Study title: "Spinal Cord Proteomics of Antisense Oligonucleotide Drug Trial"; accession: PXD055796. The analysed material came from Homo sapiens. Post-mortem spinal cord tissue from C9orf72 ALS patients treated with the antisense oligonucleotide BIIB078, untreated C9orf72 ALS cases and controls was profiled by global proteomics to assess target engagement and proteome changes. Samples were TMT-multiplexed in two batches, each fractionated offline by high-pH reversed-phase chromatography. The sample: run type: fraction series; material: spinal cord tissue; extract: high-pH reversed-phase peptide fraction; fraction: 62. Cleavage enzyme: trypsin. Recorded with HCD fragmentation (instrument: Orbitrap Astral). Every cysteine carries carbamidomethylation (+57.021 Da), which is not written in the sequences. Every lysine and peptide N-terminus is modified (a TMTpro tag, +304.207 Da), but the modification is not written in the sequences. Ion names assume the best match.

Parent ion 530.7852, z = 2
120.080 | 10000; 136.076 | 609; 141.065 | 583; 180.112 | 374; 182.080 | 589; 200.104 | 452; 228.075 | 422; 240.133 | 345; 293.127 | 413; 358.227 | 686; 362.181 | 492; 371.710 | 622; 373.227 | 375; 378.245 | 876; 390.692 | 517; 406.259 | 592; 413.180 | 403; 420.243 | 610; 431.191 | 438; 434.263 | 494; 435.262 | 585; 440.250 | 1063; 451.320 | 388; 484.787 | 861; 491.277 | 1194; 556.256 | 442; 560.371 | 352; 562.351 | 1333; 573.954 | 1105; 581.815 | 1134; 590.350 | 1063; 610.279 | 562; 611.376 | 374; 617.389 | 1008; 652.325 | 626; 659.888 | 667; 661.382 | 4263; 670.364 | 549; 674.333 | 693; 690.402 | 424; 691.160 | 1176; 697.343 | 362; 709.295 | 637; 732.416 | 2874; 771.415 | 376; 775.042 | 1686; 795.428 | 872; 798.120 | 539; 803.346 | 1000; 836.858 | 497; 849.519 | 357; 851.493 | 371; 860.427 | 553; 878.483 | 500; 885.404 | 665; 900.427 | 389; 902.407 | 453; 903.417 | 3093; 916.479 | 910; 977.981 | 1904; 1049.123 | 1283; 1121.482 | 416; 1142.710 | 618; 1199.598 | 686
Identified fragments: y1 +Y at 182.08, b1 +E at 434.26, b2 +G at 491.28, b3 +V at 590.35, b4 +A at 661.38, b5 +A at 732.42, a1 at 406.26, a3 at 562.35, imm. F at 120.08, imm. Y at 136.08
Top hit: EGVAAFY
Confidence: 95%
Formula: C44[13C]7H74N8[15N]2O14; Error: -0.3 ppm; Share of listed intensity explained: 38%; Backbone bonds with an ion: 6 of 6; Protein: Mitochondrial adenyl nucleotide antiporter SLC25A25 (SLC25A25, Q6KCM7); Protein positions: 330-336; Organism: Homo sapiens; Observed mass: 1059.556 Da; Cleavage: one end was not made by the enzyme; Residues whose order the peaks leave open: none